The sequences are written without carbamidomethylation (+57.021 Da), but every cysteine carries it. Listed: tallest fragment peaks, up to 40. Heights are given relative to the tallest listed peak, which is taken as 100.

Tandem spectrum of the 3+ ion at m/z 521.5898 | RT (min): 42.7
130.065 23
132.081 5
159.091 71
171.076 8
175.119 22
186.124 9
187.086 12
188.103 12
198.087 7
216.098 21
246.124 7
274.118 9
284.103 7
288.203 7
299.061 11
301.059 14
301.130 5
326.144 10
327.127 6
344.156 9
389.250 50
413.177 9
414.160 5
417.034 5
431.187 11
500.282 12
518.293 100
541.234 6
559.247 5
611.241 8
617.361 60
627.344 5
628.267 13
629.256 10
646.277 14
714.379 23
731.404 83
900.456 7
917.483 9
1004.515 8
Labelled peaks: 159.091 = Imm-W, 175.119 = y1, 186.124 = y3-H2O^2, 188.103 = a2, 198.087 = b2-H2O, 216.098 = b2, 246.124 = int SW-CO, 274.118 = int SW, 288.203 = y2, 301.130 = int WN, 326.144 = b3-H2O, 327.127 = b3-NH3, 344.156 = b3, 389.250 = y3, 413.177 = b4-H2O, 414.160 = b4-NH3, 431.187 = b4, 500.282 = y4-H2O, 518.293 = y4, 541.234 = b5-H2O, 559.247 = b5, 617.361 = y5, 628.267 = b6-H2O, 629.256 = b6-NH3, 646.277 = b6, 714.379 = y6-NH3, 731.404 = y6, 900.456 = y7-NH3, 917.483 = y7, 1004.515 = y8
Top candidate: NTQSQSWNVETLR
Conf.: 99%
Close rivals: none
Monoisotopic mass: 1561.7485 Da
Mass error: -0.6 ppm
Backbone bonds with an ion: 11 of 12
Order not fixed by the main ion series: N1-T2

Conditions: Derived from Homo sapiens. Precursors were fragmented using HCD.